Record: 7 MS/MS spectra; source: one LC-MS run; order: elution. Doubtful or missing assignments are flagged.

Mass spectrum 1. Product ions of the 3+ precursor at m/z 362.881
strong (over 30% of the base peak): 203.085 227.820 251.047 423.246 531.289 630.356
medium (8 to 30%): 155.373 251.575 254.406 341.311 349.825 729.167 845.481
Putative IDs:
1. AGISKVNIER | 0.90
Formula: C46H83N15O15
Cleavages seen: 3 of 9
Interpreted peaks:
- 531.289: y(4)
- 630.356: y(5)
- 845.481: y(7)
- 423.246: y(7)++

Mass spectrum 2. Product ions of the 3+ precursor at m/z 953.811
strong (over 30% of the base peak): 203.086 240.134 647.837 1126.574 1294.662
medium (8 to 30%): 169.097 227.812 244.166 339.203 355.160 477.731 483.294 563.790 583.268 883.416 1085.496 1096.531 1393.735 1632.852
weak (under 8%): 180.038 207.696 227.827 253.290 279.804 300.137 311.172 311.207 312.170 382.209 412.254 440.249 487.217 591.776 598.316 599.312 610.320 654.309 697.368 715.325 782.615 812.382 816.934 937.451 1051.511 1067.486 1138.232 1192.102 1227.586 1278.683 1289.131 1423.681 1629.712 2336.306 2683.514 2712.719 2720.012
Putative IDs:
1. AAPAADIDATQAMPAAVPAPDTSKDAPAPK | 0.90
Formula: C123H199N33O43S
Cleavages seen: 14 of 29
Interpreted peaks:
- 244.166: y(2)
- 412.254: y(4)
- 483.294: y(5)
- 598.316: y(6)
- 1126.574: y(11)
- 563.790: y(11)++
- 599.312: y(12)++
- 1294.662: y(13)
- 647.837: y(13)++
- 1393.735: y(14)
- 697.368: y(14)++
- 1632.852: y(17)
- 816.934: y(17)++
- 240.134: b(3)
- 311.172: b(4)
- 382.209: b(5)
- 610.320: b(7)
- 1096.531: b(12)
- 169.097: int AP
- 203.086: int AM
- 300.137: int AMP
- 339.203: int PAAV
- 355.160: int PAAD
- 583.268: int PAADID

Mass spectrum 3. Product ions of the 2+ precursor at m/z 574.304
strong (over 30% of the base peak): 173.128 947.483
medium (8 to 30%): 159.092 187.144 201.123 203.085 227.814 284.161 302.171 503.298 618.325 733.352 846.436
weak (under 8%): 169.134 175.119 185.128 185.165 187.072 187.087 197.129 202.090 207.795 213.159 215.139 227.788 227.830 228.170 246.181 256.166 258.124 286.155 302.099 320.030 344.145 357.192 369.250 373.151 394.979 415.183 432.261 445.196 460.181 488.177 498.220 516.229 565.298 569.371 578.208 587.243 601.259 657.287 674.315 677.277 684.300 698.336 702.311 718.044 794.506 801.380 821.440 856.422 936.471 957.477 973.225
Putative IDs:
1. SLTRNQMAAR | 0.70
Interpreted peaks:
- 175.119: y(1)
- 846.436: y(7)
- 947.483: y(8)
- 201.123: b(2)
- 302.171: b(3)
- 284.161: b(3)-H2O
- 173.128: a(2)
- 565.298: parent-H2O++
- 187.144: int LT-CO
- 197.129: int LT-H2O
- 203.085: int MA
- 215.139: int LT

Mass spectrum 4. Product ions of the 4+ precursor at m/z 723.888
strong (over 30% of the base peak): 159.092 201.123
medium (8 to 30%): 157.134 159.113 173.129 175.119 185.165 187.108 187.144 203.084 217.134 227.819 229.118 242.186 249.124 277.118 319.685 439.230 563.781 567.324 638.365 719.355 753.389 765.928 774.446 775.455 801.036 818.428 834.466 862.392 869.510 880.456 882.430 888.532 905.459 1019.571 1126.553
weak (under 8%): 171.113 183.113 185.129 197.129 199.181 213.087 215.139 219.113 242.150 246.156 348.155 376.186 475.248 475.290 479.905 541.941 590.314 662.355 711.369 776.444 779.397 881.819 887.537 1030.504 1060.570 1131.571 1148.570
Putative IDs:
1. LKSNIAEILKAEGYITGWSVEDATVGK | 0.90
Formula: C130H210N32O42
Cleavages seen: 9 of 26
Interpreted peaks:
- 475.290: y(5)
- 590.314: y(6)
- 719.355: y(7)
- 818.428: y(8)
- 905.459: y(9)
- 1148.570: y(11)
- 242.186: b(2)
- 869.510: b(8)
- 765.928: b(14)++
- 187.108: y(2)-NH3
- 159.092: immonium W

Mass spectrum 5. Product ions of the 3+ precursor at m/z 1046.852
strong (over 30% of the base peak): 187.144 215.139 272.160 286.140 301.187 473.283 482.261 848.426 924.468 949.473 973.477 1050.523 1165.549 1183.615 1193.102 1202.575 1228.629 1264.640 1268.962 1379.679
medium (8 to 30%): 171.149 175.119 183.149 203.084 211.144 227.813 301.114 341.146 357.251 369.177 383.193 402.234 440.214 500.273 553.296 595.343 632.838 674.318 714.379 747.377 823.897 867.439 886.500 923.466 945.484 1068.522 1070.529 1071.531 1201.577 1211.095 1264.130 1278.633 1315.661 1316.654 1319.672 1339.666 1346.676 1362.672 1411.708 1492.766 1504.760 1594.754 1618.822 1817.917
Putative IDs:
1. DSLRLEAGMPLYGNELTLDTTPYDAGLGR | 0.99
Formula: C136H216N36O47S
Cleavages seen: 14 of 28
Interpreted peaks:
- 175.119: y(1)
- 473.283: y(5)
- 848.426: y(8)
- 949.473: y(9)
- 1050.523: y(10)
- 1165.549: y(11)
- 1278.633: y(12)
- 1379.679: y(13)
- 1492.766: y(14)
- 714.379: b(6)
- 973.477: b(9)
- 1070.529: b(10)
- 1183.615: b(11)
- 1346.676: b(12)
- 823.897: b(15)++
- 945.484: a(9)
- 301.114: int GNE
- 674.318: int PLYGNE
- 1071.531: b(10) isotope

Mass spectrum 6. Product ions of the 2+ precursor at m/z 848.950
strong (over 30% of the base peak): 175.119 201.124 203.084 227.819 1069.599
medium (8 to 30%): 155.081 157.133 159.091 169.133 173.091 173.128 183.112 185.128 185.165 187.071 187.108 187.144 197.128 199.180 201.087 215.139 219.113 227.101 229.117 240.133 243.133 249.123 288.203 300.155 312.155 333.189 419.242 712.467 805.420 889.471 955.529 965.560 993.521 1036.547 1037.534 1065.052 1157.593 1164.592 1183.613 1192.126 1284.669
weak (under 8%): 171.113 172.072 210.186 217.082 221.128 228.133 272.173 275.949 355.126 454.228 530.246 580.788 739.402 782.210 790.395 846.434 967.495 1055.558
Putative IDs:
1. ALDLTFFPELFDIR | 0.99
Formula: C82H121N17O22
Cleavages seen: 8 of 13
Interpreted peaks:
- 175.119: y(1)
- 288.203: y(2)
- 889.471: y(7)
- 1036.547: y(8)
- 1183.613: y(9)
- 1284.669: y(10)
- 185.128: b(2)
- 300.155: b(3)
- 157.133: a(2)

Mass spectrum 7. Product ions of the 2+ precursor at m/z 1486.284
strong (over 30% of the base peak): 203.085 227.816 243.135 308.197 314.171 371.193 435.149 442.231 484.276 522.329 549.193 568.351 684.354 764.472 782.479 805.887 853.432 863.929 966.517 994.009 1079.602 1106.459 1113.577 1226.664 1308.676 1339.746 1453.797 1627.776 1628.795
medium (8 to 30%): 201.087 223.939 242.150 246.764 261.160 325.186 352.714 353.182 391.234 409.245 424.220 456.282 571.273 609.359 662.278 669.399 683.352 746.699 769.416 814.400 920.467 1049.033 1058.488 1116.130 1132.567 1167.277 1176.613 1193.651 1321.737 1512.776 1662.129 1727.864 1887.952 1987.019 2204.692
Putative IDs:
1. FLPPLTISDELLNDGFDVIEAGLAEILG | 0.90
Formula: C137H215N29O44
Cleavages seen: 10 of 27
Interpreted peaks:
- 261.160: b(2)
- 568.351: b(5)
- 669.399: b(6)
- 782.479: b(7)
- 1113.577: b(10)
- 1226.664: b(11)
- 1339.746: b(12)
- 1453.797: b(13)
- 1887.952: b(17)
- 1987.019: b(18)
- 484.276: y(5)-H2O
- 1727.864: y(17)-H2O
- 764.472: b(7)-H2O
- 966.517: b(9)-H2O
- 1321.737: b(12)-H2O
- 242.150: int AGL
- 308.197: int LPP
- 314.171: int IEA
- 371.193: int IEAG
- 409.245: int PPLT
- 435.149: int DGFD
- 522.329: int PPLTI
- 609.359: int PPLTIS

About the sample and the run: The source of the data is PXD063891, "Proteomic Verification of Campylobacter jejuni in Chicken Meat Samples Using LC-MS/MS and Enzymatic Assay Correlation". Bacterial colonies isolated from retail chicken meat, screened with a chromogenic hippuricase assay for Campylobacter jejuni, were analysed by shotgun proteomics to verify species identity. Isolates with both positive and negative enzymatic results were included. Recorded for this sample: material: bacterial colonies isolated from retail chicken meat; medium: selective agar, microaerobic, 37 °C; extract: whole-cell lysate, in-gel trypsin digest. Digestion of the proteins employed trypsin. Note that the instrument was Orbitrap Exploris 240.